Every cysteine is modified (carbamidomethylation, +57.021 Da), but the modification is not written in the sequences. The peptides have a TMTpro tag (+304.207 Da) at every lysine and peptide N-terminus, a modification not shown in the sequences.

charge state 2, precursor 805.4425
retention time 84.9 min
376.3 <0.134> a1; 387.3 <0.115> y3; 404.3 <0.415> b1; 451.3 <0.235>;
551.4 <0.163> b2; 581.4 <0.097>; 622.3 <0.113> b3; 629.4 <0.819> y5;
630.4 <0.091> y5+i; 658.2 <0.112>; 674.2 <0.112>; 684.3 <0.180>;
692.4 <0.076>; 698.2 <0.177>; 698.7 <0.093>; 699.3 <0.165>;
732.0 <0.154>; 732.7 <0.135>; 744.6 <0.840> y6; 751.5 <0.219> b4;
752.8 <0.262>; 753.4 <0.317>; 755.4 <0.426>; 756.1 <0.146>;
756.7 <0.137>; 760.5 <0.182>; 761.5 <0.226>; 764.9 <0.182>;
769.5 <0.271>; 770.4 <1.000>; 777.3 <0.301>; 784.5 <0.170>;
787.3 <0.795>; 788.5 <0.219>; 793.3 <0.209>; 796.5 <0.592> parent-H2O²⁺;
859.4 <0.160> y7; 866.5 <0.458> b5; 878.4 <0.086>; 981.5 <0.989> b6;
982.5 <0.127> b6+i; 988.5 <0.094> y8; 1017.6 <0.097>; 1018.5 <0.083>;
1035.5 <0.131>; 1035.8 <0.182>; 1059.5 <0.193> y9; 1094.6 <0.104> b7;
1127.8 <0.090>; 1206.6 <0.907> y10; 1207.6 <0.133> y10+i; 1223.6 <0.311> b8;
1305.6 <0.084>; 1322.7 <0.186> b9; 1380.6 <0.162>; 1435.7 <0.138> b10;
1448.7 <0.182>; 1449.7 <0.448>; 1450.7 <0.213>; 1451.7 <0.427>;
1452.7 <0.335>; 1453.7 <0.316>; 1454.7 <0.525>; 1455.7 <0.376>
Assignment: VFAEDDLEVLR
Reliability: 0.99
PTMs: only the fixed ones; Error: +1.3 ppm; Intensity explained: 42%; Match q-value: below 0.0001; Organism: Streptomyces formicae; Measured neutral mass: 1608.870 Da

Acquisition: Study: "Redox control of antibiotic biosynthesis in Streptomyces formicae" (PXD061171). Sample species: Streptomyces formicae. The digesting enzyme was trypsin. Spectra were acquired by CID fragmentation; the instrument was Orbitrap Eclipse. Fragments were measured at unit resolution, so match them within 0.5 m/z.